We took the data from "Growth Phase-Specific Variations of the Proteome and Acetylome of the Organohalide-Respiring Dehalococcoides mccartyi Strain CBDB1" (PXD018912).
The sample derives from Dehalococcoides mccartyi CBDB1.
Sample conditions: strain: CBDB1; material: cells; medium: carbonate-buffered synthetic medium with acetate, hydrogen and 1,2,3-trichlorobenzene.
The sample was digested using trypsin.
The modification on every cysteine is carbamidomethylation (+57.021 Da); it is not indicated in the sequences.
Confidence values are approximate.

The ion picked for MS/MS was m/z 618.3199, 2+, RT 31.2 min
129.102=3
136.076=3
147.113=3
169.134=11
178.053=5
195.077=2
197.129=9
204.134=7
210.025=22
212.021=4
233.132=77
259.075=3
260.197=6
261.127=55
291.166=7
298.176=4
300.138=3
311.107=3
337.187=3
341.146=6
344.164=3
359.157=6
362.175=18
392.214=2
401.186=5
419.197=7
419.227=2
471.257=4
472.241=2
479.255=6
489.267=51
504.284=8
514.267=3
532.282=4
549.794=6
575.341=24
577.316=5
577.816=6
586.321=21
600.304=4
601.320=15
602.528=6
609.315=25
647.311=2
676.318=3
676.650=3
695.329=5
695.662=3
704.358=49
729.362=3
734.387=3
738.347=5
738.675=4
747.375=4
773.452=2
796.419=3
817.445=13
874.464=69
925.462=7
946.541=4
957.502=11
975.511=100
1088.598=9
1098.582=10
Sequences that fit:
1. M(+15.99)LTGLSQPTSGK 99%
Mods: oxidation on M1
Intensity explained: 75%
Bond coverage: 10 of 11
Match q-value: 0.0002
Precursor neutral mass: 1234.625 Da
Order not shown by the fragments: S6-Q7
Matched peaks: 147.113 (y_1), 204.134 (y_2), 291.166 (y_3), 392.214 (y_4), 489.267 (y_5), 704.358 (y_7), 817.445 (y_8), 874.464 (y_9), 975.511 (y_10), 1088.598 (y_11), 261.127 (b_2), 362.175 (b_3), 419.197 (b_4), 532.282 (b_5), 747.375 (b_7), 129.102 (y_1-H2O), 471.257 (y_5-H2O), 472.241 (y_5-NH3), 600.304 (y_6-NH3), 957.502 (y_10-H2O), 479.255 (y_10-H2O++), 197.129 (b_2-CH4SO), 298.176 (b_3-CH4SO), 344.164 (b_3-H2O), 401.186 (b_4-H2O), 514.267 (b_5-H2O), 729.362 (b_7-H2O), 233.132 (a_2), 504.284 (a_5), 586.321 (precursor-CH4SO++), 609.315 (precursor-H2O++)